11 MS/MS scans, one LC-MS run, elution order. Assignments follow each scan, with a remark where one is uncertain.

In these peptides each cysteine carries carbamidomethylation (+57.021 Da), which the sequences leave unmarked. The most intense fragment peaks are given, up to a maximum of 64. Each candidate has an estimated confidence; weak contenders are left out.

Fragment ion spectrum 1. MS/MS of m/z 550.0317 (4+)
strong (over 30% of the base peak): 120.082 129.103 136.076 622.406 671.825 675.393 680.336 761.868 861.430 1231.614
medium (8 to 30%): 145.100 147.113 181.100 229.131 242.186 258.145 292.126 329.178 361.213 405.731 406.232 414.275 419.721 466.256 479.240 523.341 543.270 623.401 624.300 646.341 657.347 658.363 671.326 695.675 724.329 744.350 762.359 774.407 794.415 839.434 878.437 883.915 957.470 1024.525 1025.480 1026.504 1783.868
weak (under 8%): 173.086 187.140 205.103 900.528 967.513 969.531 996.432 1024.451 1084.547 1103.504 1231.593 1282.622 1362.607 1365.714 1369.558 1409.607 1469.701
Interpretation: LKTAFNYQFDSIREHAEK [90%]
Molecular formula: C99H149N27O30
Bonds covered: 8 of 17
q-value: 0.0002
Observed mass: 2196.098 Da
Order not fixed by the main ion series: L1-K2, T3-A4, F5-N6, D10-R13, E14-E17
Peak identities: immonium F = 120.08 | y(1)-H2O = 129.10 | immonium Y = 136.08 | y(1) = 147.11 | y(5)³⁺ = 205.10 | b(2) = 242.19 | y(2)-H2O = 258.15 | y(3)-H2O = 329.18 | b(4) = 414.28 | b(7)²⁺ = 419.72 | b(6)-NH3 = 658.36 | y(11)-H2O²⁺ = 671.33 | y(11)-NH3²⁺ = 671.83 | b(6) = 675.39 | y(11)²⁺ = 680.34 | y(12)²⁺ = 761.87 | y(14)-NH3²⁺ = 883.92 | y(9) = 1084.55 | y(10) = 1231.61 | y(14) = 1783.87

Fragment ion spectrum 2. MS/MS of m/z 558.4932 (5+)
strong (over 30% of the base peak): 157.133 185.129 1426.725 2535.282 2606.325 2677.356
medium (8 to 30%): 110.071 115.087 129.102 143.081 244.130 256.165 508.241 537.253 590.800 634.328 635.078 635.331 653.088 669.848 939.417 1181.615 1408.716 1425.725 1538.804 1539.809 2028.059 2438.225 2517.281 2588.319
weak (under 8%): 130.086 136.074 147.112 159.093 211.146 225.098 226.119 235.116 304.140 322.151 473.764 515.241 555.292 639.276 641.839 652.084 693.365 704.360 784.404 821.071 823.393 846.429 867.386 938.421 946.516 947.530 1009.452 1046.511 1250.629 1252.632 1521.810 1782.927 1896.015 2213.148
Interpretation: LAAPSHWMLDKLSGTYAPRPSAGPHK [90%]
Molecular formula: C126H194N36O34S
Bonds covered: 9 of 25
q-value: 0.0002
Observed mass: 2787.430 Da
Order not fixed by the main ion series: L1-A2, P4-K11, G14-A17, P18-R19, P20-A22, G23-H25
Peak identities: immonium H = 110.07 | y(1)-H2O = 129.10 | y(1)-NH3 = 130.09 | immonium Y = 136.07 | y(1) = 147.11 | a(2) = 157.13 | immonium W = 159.09 | b(2) = 185.13 | internal AGP = 226.12 | b(3) = 256.17 | internal PSH-H2O = 304.14 | internal PSH = 322.15 | y(9)²⁺ = 473.76 | y(13)²⁺ = 669.85 | y(7) = 693.37 | y(14)-H2O²⁺ = 704.36 | b(22)³⁺ = 784.40 | y(9) = 946.52 | b(11) = 1250.63 | y(14)-NH3 = 1408.72 | y(14) = 1425.73 | y(15) = 1538.80

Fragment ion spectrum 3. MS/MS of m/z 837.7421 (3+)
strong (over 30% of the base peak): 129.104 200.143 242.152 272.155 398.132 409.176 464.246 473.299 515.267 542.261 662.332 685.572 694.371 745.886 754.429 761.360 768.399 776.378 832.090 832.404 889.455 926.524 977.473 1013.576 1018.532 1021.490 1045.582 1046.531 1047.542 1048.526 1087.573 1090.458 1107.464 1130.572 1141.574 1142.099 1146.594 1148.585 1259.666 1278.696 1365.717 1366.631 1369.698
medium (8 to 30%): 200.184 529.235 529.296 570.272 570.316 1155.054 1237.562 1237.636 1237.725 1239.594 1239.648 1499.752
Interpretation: EGNDLYREMKETGVINLEGESK [90%]
Molecular formula: C105H171N29O40S
Bonds covered: 7 of 21
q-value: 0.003
Observed mass: 2510.204 Da
Order not fixed by the main ion series: E1-D4, Y6-R7, E8-E11, T12-V14, L17-K22
Peak identities: b(4)-H2O = 398.13 | b(5) = 529.24 | y(6) = 662.33 | y(7) = 776.38 | y(15)²⁺ = 832.40 | y(8) = 889.46 | y(18)²⁺ = 1048.53 | b(9)-H2O = 1090.46 | y(11) = 1146.59

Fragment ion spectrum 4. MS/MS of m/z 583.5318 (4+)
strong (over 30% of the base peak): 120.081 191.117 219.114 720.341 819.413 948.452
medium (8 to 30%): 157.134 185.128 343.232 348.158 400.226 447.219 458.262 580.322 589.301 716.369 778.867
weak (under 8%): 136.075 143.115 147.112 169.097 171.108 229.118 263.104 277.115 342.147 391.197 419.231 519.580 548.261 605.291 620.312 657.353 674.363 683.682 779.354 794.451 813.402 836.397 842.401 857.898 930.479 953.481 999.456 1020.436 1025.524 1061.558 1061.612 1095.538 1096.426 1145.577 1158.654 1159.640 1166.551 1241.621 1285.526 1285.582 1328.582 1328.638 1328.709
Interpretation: AVFDALGTPMSNKYSEGYPGAR [90%]
Molecular formula: C103H155N27O33S
Bonds covered: 9 of 21
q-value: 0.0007
Observed mass: 2330.098 Da
Order not fixed by the main ion series: A1-L6, P9-M10, N12-K13, S15-E16, G17-Y18, P19-R22
Peak identities: immonium F = 120.08 | immonium Y = 136.08 | a(2) = 143.12 | y(4) = 400.23 | y(14)³⁺ = 519.58 | y(6) = 620.31 | b(7) = 674.36 | y(14)²⁺ = 778.87 | y(8) = 836.40 | y(16)²⁺ = 857.90 | y(9) = 999.46 | y(11) = 1241.62 | y(12) = 1328.64

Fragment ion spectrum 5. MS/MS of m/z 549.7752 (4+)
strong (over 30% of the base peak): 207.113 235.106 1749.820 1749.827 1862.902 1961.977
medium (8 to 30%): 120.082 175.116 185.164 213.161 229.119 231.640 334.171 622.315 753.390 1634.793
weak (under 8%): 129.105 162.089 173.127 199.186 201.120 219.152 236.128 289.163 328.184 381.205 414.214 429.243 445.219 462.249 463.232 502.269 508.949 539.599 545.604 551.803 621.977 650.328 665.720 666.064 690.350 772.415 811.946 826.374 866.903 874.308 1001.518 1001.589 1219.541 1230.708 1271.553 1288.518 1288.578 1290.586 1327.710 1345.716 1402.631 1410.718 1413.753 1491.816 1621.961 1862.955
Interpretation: SFVIDECDKVLEAIDMRR [99%]
Molecular formula: C93H154N26O31S2
Bonds covered: 11 of 17
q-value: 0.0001
Observed mass: 2195.072 Da
Order not fixed by the main ion series: S1-F2, L11-E12, A13-R17
Peak identities: immonium F = 120.08 | y(1) = 175.12 | internal VI-CO = 185.16 | a(2) = 207.11 | internal VI = 213.16 | internal ID = 229.12 | b(2) = 235.11 | internal VID = 328.18 | b(3) = 334.17 | y(6)²⁺ = 381.21 | b(4)-H2O = 429.24 | y(8)²⁺ = 502.27 | y(13)³⁺ = 545.60 | y(9)²⁺ = 551.80 | y(12)²⁺ = 753.39 | y(14)-NH3²⁺ = 866.90 | y(10) = 1230.71 | y(11)-H2O = 1327.71 | y(11) = 1345.72 | y(13) = 1634.79 | y(14) = 1749.83 | y(15) = 1862.90 | y(16) = 1961.98

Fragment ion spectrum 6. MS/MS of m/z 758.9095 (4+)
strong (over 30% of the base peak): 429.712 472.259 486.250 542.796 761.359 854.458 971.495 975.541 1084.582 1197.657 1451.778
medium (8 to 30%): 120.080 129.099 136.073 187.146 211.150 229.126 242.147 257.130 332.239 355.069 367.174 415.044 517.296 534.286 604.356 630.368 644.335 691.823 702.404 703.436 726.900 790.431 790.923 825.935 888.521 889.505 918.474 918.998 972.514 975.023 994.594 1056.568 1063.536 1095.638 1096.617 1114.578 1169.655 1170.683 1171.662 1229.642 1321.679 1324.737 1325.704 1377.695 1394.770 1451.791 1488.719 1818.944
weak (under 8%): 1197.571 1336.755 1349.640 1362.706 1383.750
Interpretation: TERYPNPLIIQGAGAGAEVTAHGVLADALK [90%]
Molecular formula: C134H218N38O42
Bonds covered: 11 of 29
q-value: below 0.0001
Observed mass: 3031.609 Da
Order not fixed by the main ion series: T1-N6, G14-A15, A17-L25, A26-K30
Peak identities: immonium Y = 136.07 | internal TAHG = 367.17 | b(7)²⁺ = 429.71 | b(8)²⁺ = 486.25 | y(5) = 517.30 | b(9)-NH3²⁺ = 534.29 | b(9)²⁺ = 542.80 | b(6) = 761.36 | y(17)²⁺ = 790.43 | y(18)²⁺ = 825.94 | y(19)²⁺ = 854.46 | y(20)²⁺ = 918.47 | b(8) = 971.50 | y(21)²⁺ = 975.02 | b(9) = 1084.58 | b(10) = 1197.66 | b(11) = 1325.70 | y(14) = 1394.77 | y(15) = 1451.79 | y(20)-NH3 = 1818.94

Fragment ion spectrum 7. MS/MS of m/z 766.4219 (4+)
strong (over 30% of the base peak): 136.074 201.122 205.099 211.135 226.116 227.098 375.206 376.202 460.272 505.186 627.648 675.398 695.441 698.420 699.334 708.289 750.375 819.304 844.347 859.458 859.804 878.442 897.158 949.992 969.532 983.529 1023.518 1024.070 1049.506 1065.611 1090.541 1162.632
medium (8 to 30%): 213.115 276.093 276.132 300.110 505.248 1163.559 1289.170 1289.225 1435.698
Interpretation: GFAVIPLKGISVPFHSSYLMSGVKPFQR [90%]
Molecular formula: C145H224N36O35S
Bonds covered: 8 of 27
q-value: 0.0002
Observed mass: 3061.658 Da
Order not fixed by the main ion series: G1-F2, I5-L7, K8-V12, P13-H15, S16-Y18, L19-V23, K24-R28
Peak identities: immonium Y = 136.07 | b(2) = 205.10 | b(3) = 276.13 | b(4) = 375.21 | y(16)³⁺ = 627.65 | y(5) = 675.40 | b(7) = 698.42 | y(13)²⁺ = 750.38 | y(10) = 1162.63

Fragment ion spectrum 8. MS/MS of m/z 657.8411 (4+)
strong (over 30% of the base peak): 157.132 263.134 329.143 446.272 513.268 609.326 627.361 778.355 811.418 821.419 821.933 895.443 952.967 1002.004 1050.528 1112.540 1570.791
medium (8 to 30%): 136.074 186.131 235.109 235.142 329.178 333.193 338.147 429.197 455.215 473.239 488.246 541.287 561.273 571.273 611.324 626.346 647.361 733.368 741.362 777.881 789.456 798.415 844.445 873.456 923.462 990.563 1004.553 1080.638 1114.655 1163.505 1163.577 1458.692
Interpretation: ALAEQIVDFAAYREQLSNYLSAR [90%]
Molecular formula: C117H182N32O37
Bonds covered: 7 of 22
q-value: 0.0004
Observed mass: 2627.335 Da
Order not fixed by the main ion series: A1-Q5, V7-F9, A11-N18, S21-R23
Peak identities: immonium Y = 136.07 | a(2) = 157.13 | internal AEQ = 329.14 | y(3) = 333.19 | y(4) = 446.27 | b(5) = 513.27 | y(5) = 609.33 | b(6) = 626.35 | y(14)²⁺ = 821.42 | y(17)²⁺ = 1002.00 | y(10)-NH3 = 1163.58 | y(13) = 1570.79

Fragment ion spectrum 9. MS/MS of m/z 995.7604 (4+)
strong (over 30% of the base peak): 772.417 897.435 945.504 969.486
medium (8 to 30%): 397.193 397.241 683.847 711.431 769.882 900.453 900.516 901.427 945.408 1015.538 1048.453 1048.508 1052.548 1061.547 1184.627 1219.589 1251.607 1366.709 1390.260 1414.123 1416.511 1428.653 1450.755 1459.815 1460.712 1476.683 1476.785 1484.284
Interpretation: IVSDWSNIVVAYEPVWAIGTGLAATPDDAQETHKGIR [60%]
Observed mass: 3979.012 Da
Peak identities: y(12)²⁺ = 683.85 | y(6) = 711.43 | y(14)²⁺ = 769.88 | b(8)-H2O = 897.44 | y(19)²⁺ = 969.49 | y(21)-H2O²⁺ = 1052.55 | y(21)²⁺ = 1061.55 | b(11) = 1184.63 | y(11)-H2O = 1251.61

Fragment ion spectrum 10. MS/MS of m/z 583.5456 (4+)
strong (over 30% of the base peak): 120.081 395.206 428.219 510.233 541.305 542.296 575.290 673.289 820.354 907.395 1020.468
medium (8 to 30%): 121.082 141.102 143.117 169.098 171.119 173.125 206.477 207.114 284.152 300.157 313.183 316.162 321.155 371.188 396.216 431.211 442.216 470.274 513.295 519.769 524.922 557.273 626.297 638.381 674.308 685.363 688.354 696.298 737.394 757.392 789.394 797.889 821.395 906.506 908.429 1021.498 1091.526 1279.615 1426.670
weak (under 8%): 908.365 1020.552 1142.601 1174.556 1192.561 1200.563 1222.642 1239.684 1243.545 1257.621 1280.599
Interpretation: AVEAGIPVPAFSTALSFYDGYR [99%]
Molecular formula: C109H159N25O32
Bonds covered: 15 of 21
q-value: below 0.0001
Observed mass: 2330.153 Da
Order not fixed by the main ion series: A1-E3, P7-V8, P9-A10, G20-R22
Peak identities: immonium F = 120.08 | internal PA-CO = 141.10 | a(2) = 143.12 | internal PA = 169.10 | b(3) = 300.16 | y(2)-NH3 = 321.16 | b(4) = 371.19 | y(3) = 395.21 | b(5) = 428.22 | y(4) = 510.23 | b(6) = 541.31 | y(5) = 673.29 | y(14)²⁺ = 797.89 | y(6) = 820.35 | y(7) = 907.40 | y(8) = 1020.47 | y(9) = 1091.53 | y(10)-H2O = 1174.56 | y(10) = 1192.56 | b(13)-H2O = 1222.64 | y(11) = 1279.62 | y(12) = 1426.67

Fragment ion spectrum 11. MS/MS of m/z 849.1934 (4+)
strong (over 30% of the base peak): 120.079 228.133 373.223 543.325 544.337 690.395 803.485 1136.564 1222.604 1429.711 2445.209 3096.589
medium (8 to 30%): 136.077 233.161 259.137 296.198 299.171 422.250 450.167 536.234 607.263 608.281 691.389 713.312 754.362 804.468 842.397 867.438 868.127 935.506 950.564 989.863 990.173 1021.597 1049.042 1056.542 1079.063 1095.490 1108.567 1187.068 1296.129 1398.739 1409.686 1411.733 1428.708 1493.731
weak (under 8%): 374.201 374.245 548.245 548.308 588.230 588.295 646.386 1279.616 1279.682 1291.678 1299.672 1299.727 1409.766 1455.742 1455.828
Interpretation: LNAPPRPNFETATVDTLKEYDAFLFGIPTR [90%]
Molecular formula: C156H237N39O46
Bonds covered: 12 of 29
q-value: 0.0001
Observed mass: 3392.744 Da
Order not fixed by the main ion series: L1-N2, P4-E10, A12-K18, Y20-D21, G26-I27, P28-R30
Peak identities: immonium F = 120.08 | immonium Y = 136.08 | b(2) = 228.13 | y(2)-NH3 = 259.14 | b(3) = 299.17 | y(3) = 373.22 | internal APPR = 422.25 | internal KEYD = 536.23 | y(5) = 543.33 | y(6) = 690.40 | y(7) = 803.49 | y(8) = 950.56 | y(9) = 1021.60 | y(19)²⁺ = 1079.06 | b(10) = 1136.56 | b(21)²⁺ = 1187.07 | b(22)²⁺ = 1222.60 | b(23)²⁺ = 1296.13 | y(11) = 1299.67 | y(12) = 1428.71

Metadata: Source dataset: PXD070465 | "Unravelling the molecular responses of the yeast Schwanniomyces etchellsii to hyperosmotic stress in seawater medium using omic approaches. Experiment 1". Sample details: organism: Schwanniomyces etchellsii; strain: CECT 11406; material: yeast cells. The sample was digested using trypsin. Spectra were acquired on TripleTOF 6600+.